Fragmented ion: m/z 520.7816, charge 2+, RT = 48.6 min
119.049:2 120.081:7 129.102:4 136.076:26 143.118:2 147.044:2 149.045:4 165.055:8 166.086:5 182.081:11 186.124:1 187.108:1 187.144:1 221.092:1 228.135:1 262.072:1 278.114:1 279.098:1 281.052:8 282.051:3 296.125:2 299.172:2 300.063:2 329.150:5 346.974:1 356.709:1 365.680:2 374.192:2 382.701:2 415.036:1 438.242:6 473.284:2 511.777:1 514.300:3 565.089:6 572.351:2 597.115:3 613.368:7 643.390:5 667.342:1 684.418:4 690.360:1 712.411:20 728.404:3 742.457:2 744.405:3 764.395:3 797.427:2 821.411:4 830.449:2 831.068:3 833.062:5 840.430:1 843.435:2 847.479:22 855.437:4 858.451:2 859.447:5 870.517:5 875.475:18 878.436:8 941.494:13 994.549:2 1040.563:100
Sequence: GKIRDAAYF
Chance of being right: 0.90
Lower-ranked matches: nothing close
Modifications: none | Elemental formula: C48H73N13O13 | Precursor mass error: +3.4 ppm | Matched intensity: 32% | Cleavages seen: 3 of 8 | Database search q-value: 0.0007 | Stretches of unproven order: G1-K2, I3-A7
Peaks accounted for:
imm(Y): 136.076
a8: 847.479
b7: 712.411
b8: 875.475
imm(F): 120.081
b8++: 438.242
y1: 166.086
y2: 329.150
y7: 855.437
a7: 684.418
b8-NH3: 858.451
b2: 186.124
b7++: 356.709
precursor-H2O++: 511.777

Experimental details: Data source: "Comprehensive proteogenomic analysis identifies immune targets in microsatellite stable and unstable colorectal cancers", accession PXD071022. Organism(s): Homo sapiens. Protease digestion: not performed. MS/MS acquired on Orbitrap Ascend.